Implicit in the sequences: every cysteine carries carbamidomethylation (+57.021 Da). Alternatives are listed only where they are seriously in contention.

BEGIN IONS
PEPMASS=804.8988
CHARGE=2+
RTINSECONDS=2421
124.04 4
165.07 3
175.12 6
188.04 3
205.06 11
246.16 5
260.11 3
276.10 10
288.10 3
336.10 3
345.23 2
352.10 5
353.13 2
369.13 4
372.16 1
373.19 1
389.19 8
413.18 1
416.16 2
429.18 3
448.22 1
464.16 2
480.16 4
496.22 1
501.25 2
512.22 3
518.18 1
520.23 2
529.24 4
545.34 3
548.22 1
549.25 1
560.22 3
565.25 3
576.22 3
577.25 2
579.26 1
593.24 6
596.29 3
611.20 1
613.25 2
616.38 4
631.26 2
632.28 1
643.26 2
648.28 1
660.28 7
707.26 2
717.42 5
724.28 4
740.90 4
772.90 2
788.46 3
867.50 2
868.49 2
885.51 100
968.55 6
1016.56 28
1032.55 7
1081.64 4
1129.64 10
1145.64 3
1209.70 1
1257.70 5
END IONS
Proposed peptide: GM(+15.99)M(+15.99)QLMPATASLVAR
P(correct): 99%
PTMs: oxidation on M2 and oxidation on M3
Chemical formula: C66H117N19O21S3
Theoretical neutral mass: 1607.7834 Da
Bonds covered: 12 of 14
Protein match: Soluble lytic murein transglycosylase SdpA (sdpA, A0A0H3C7P1)
Location: 554-568
Taxon: Caulobacter vibrioides
Precursor neutral mass: 1607.783 Da
Stretches of unproven order: G1-M2, S11-L12
Peak labels: 175.12 = y1+, 205.06 = b2+, 246.16 = y2+, 276.10 = internal M(+15.99)Q, 288.10 = b3-CH4SO+, 345.23 = y3+, 352.10 = b3+, 373.19 = internal QLM, 389.19 = internal M(+15.99)QL, 416.16 = b4-CH4SO+, 480.16 = b4+, 520.23 = internal M(+15.99)QLM, 529.24 = b5-CH4SO+, 545.34 = y5+, 565.25 = a5+, 576.22 = b5-NH3+, 593.24 = b5+, 616.38 = y6+, 660.28 = b6-CH4SO+, 707.26 = b6-NH3+, 717.42 = y7+, 724.28 = b6+, 772.90 = p-CH4SO++, 788.46 = y8+, 867.50 = y9-H2O+, 868.49 = y9-NH3+, 885.51 = y9+, 1016.56 = y10+, 1129.64 = y11+, 1257.70 = y12+

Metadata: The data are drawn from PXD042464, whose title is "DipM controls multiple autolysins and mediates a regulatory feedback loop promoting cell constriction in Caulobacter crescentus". Material from Caulobacter vibrioides was analysed. The sample: strain: NA1000 derivative; material: cells; extract: anti-FLAG co-immunoprecipitation after formaldehyde crosslinking. Enzyme: trypsin. Run on Q Exactive Plus, fragmented with HCD.